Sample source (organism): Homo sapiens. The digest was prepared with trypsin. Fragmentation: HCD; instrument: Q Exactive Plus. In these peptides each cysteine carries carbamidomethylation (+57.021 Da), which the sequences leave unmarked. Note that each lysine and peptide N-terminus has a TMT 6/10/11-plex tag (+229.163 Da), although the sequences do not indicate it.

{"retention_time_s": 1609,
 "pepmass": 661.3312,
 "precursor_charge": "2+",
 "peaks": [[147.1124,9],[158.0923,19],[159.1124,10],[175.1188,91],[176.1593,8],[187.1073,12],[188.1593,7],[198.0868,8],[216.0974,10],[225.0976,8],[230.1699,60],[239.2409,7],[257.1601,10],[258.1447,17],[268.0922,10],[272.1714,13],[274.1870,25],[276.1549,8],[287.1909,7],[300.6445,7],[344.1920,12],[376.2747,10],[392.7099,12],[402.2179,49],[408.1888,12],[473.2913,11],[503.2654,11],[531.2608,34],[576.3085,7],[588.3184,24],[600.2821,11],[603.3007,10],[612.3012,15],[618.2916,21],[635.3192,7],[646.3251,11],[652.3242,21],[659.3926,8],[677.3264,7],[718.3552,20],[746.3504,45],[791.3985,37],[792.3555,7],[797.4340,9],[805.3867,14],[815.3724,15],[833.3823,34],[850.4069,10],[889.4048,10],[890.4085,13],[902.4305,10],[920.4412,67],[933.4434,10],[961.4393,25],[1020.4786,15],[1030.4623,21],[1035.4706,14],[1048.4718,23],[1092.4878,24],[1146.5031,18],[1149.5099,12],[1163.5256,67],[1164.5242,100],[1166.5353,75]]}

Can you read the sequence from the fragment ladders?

Neutral mass 1320.648 Da (precursor m/z 661.3312, 2+).

y-ion series, C-terminus onward, starting at 19.018 (water plus a proton):
y1 175.1188: +156.1010 = R
y2 274.1870: +99.0682 = V
y(n) 576.3085: +302.1215 = an unassigned stretch
y(n) 791.3985: +215.0900 = a gap that may be N + T, or Q + S (this step gives no order)
y(n) 920.4412: +129.0427 = E
y(n) 1035.4706: +115.0294 = D
The last y ion falls 286.18 short of MH+, which corresponds to G with the terminal +229.16

From the N-terminus, the b series, with one proton (1.007) as its origin:
b1 287.1909: +286.1836 = G with the terminal +229.16
b2 402.2179: +115.0270 = D
b3 531.2608: +129.0429 = E
b4 618.2916: +87.0308 = S
b5 746.3504: +128.0588 = Q
b6 833.3823: +87.0319 = S
b7 961.4393: +128.0570 = Q
b8 1048.4718: +87.0325 = S
Last b ion to MH+ minus water: 255.17 = a gap that may be R + V (this step gives no order)

The spectrum matches GDESQSQSVR, whose calculated mass is 1320.647 Da.

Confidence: 99%
Matched peaks:
- y1, 175.12
- y8, 920.44
- intact tag, 230.17
- b2, 402.22
- b5, 746.35
- y7, 791.40
- b6, 833.38
- b3, 531.26
- b7, 961.44
- y2, 274.19
- b8, 1048.47
- precursor-H2O^2, 652.32
- b8-H2O, 1030.46
- b4, 618.29
- a5, 718.36
- y1-NH3, 158.09
- b6-H2O, 815.37
- a8, 1020.48
- a6, 805.39
- y9, 1035.47
- internal-SV, 187.11
- y3-NH3, 344.19
- a3, 503.27
- b4-H2O, 600.28
- internal-SV-CO, 159.11
- internal-SQ, 216.10
- a7, 933.44
- y8-H2O, 902.43
- y2-NH3, 257.16
- internal-SQ-H2O, 198.09
- b1, 287.19
- y5, 576.31